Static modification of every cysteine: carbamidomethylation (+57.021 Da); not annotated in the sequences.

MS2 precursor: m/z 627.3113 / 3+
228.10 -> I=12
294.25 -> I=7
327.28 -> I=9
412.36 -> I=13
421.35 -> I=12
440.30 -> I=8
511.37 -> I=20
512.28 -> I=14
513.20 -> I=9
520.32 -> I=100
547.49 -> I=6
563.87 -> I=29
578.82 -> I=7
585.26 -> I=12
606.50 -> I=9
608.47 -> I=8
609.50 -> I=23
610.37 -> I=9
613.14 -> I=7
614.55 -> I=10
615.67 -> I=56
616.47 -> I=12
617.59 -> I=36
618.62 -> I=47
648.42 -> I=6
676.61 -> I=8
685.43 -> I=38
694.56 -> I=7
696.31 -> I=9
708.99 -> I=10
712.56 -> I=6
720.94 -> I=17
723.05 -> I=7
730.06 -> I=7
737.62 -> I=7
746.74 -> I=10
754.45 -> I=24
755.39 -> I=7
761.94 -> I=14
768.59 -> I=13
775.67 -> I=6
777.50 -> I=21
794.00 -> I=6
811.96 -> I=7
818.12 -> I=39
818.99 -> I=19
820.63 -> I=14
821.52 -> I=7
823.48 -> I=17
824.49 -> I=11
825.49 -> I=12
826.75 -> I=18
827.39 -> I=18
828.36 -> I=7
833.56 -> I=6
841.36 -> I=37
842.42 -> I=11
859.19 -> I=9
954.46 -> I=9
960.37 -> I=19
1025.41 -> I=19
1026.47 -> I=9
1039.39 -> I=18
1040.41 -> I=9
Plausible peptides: {"VQVLADQSPNNEYQFK": "99%"}
Modified residues: none
Elemental formula: C83H126N22O28
Monoisotopic mass: 1878.9112 Da
Share of listed intensity explained: 49%
Order taken from the database: V1-Q2, D6-Q7, P9-E12, F15-K16
Fragment matches:
228.10 → b(2)
294.25 → y(2)
327.28 → b(3)
412.36 → b(8)-H2O++ or a(4)
421.35 → b(8)++
440.30 → b(4)
511.37 → b(5)
520.32 → y(8)++
563.87 → y(9)++
585.26 → y(4)
608.47 → b(6)-H2O
648.42 → b(12)++
685.43 → y(11)++
696.31 → y(5)-H2O
720.94 → y(12)++ or b(13)-H2O++
730.06 → b(13)++
754.45 → b(7)
755.39 → b(7) isotope
777.50 → y(13)++
794.00 → b(14)++
818.12 → y(14)-H2O++
826.75 → y(14)++
841.36 → b(8)
842.42 → b(8) isotope
1039.39 → y(8)
1040.41 → y(8) isotope

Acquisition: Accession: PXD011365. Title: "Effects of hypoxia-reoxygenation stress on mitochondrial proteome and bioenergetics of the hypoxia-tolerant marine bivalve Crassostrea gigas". The sample analysed here came from Magallana gigas. Conditions of this sample: material: gill mitochondria; extract: phosphoprotein-enriched mitochondrial proteins. enzyme=trypsin. Fragment m/z values are accurate only to about 0.5.